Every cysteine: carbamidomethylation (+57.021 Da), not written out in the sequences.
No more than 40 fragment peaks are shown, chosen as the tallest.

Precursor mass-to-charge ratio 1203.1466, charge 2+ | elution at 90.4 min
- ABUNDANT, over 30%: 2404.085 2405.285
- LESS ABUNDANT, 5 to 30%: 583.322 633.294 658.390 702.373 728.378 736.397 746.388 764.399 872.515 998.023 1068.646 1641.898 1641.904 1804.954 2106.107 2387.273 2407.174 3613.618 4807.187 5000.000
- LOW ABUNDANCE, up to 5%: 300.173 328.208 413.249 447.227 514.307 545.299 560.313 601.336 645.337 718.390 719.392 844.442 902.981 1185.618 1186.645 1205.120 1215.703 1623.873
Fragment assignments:
545.299 → y5
658.390 → y6
872.515 → y8
1068.646 → y10
1215.703 → y11
1641.898 → y15
1804.954 → y16
902.981 → y16++
2106.107 → y19
300.173 → b2
413.249 → b3
514.307 → b4
601.336 → b5
764.399 → b6
1623.873 → y15-H2O
583.322 → b5-H2O
746.388 → b6-H2O
736.397 → a6
2405.285 → precursor
Proposed peptides:
  LWLTSYPSNQFPVTILQNGVK, 0.99
Mods: none
Chemical formula: C113H173N27O31
Error: -0.2 ppm
Bond coverage: 10 of 20
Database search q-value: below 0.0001

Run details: The sample is from Adineta vaga. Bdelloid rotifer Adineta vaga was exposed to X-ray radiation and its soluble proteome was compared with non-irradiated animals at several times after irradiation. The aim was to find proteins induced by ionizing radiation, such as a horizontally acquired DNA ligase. Conditions of this sample: material: whole animal soluble protein extract. Proteolytic enzyme: trypsin. Spectra were acquired on timsTOF Pro.